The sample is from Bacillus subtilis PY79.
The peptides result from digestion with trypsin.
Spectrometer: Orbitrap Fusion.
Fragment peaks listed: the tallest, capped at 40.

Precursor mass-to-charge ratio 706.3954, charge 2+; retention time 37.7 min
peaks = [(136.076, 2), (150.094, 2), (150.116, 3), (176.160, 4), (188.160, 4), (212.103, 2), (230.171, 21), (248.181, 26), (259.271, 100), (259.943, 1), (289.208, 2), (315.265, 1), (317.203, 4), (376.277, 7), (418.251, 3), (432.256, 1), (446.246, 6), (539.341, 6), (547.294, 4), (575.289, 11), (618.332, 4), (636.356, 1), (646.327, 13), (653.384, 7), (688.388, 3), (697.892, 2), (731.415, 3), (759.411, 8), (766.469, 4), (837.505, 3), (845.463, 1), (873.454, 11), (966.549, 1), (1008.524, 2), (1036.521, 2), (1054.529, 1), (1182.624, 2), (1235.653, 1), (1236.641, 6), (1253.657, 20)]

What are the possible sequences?
(tmt)-SEEALNYK(tmt)
Confidence: very high

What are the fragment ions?
136.076 immonium Y
230.171 tag ion
289.208 a1
317.203 b1
376.277 y1
418.251 a2
446.246 b2
539.341 y2
547.294 a3
575.289 b3
618.332 a4
636.356 y3-NH3
646.327 b4
653.384 y3
731.415 a5
759.411 b5
766.469 y4
837.505 y5
845.463 a6
873.454 b6
966.549 y6
1008.524 a7
1036.521 b7

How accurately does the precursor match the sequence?
The error is +0.1 ppm relative to the theoretical m/z of 706.3953.

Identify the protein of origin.
Pyruvate kinase (pyk, P80885), residues 335 to 342.